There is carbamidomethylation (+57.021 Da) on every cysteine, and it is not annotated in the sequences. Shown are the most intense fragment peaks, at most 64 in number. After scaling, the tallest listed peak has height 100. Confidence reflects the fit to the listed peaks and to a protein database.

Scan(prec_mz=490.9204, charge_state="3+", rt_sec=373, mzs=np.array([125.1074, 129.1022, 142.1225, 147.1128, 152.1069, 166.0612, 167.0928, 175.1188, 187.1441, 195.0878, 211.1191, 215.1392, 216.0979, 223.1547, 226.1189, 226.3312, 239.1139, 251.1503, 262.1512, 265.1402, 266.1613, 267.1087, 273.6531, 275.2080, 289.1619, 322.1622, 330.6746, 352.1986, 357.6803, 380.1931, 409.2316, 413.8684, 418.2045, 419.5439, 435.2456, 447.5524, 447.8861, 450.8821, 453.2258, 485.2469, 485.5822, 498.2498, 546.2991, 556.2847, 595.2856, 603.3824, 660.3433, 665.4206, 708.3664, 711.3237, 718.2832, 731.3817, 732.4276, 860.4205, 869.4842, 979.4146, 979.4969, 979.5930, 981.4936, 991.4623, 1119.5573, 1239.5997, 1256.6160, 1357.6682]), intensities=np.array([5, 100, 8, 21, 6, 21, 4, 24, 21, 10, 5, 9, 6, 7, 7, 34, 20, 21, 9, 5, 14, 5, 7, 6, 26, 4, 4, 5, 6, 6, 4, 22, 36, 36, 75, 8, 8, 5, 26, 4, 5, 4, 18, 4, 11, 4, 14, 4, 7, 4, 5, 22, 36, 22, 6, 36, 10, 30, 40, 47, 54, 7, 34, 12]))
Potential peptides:
1. LTHKMEANKENR, probability 99%
Formula: C60H103N21O20S
Mass error: -1.0 ppm
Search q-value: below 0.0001
Observed mass: 1469.739 Da
Residues the ladder does not order: none
Explained peaks:
y9	1119.56
y8	991.46
y3	418.20
y10+++	419.54
y10	1256.62
y2	289.16
y11+++	453.23
y1	175.12
y6	731.38
y7	860.42
a2	187.14
y4	546.30
y5	660.34
y11	1357.67
b2	215.14
y10-NH3	1239.60
y4++	273.65
y6-NH3++	357.68
parent-NH3+++ isotope	485.58
b3	352.20
y4-NH3++	265.14
y5++	330.67
parent-NH3+++	485.25
y5-NH3++	322.16
internal THKM	498.25
Likely also present: IHETNLKK/2 at m/z 491.79, with y1 147.11, b2 251.15, y2 275.21, b3 380.19, b5 595.29, y5 603.38, b6 708.37, y6 732.43, y7 869.48

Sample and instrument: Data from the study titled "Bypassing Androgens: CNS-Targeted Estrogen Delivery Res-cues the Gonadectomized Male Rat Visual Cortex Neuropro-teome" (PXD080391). Organism: Rattus norvegicus. Recorded for this sample: strain: Brown Norway; material: visual cortex. Digestion enzyme: trypsin. Spectra were acquired on Orbitrap Exploris 480.